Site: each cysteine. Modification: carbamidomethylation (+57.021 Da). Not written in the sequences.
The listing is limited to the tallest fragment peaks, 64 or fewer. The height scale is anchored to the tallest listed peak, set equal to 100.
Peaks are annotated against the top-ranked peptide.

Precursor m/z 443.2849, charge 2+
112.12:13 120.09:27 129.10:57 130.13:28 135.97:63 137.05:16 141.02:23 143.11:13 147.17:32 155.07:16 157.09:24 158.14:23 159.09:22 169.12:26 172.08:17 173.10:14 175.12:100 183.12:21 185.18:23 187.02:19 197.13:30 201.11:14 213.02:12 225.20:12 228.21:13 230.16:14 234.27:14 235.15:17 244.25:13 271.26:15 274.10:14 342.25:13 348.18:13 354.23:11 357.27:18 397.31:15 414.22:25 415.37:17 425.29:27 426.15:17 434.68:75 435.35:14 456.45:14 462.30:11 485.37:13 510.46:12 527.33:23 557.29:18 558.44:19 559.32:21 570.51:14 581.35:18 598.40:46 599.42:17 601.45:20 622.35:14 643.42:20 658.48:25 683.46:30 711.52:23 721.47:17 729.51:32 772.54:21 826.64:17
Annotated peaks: 129.10 (a1), 157.09 (y1-H2O), 175.12 (y1), 228.21 (b2), 342.25 (y3-NH3), 414.22 (b4), 434.68 (precursor-H2O^2+), 527.33 (b5), 559.32 (y5), 581.35 (b6-NH3), 598.40 (b6), 599.42 (b6 isotope), 658.48 (y6), 711.52 (b7), 729.51 (y7)
Candidate: RAVSIALR (confident, 99%)
Formula: C38H72N14O10; Error: -0.4 ppm; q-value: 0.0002; Source protein: ATP-dependent protease ATPase subunit HslU (hslU, P57116); Observed mass: 884.555 Da

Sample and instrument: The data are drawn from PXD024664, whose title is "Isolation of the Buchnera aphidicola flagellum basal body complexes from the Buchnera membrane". The sample under study is from Buchnera aphidicola str. APS (Acyrthosiphon pisum). Buchnera cells isolated from pea aphids, lysed (lysozyme, EDTA, Triton, DNase), pH 10, 5000g spins, 30,000g pellet in TET buffer; SDS-PAGE bands excised; C18 nanoLC-MS/MS on Orbitrap Fusion, HCD; SEQUEST/Proteome Discoverer. The sample: strain: APS (symbiont of Acyrthosiphon pisum); material: Buchnera cells isolated from pea aphids; host: Acyrthosiphon pisum line LSR1, 4th instar. The peptides come from proteins digested with trypsin. These spectra were measured on Orbitrap Fusion. Low-resolution MS/MS; allow 0.5 m/z on fragment masses.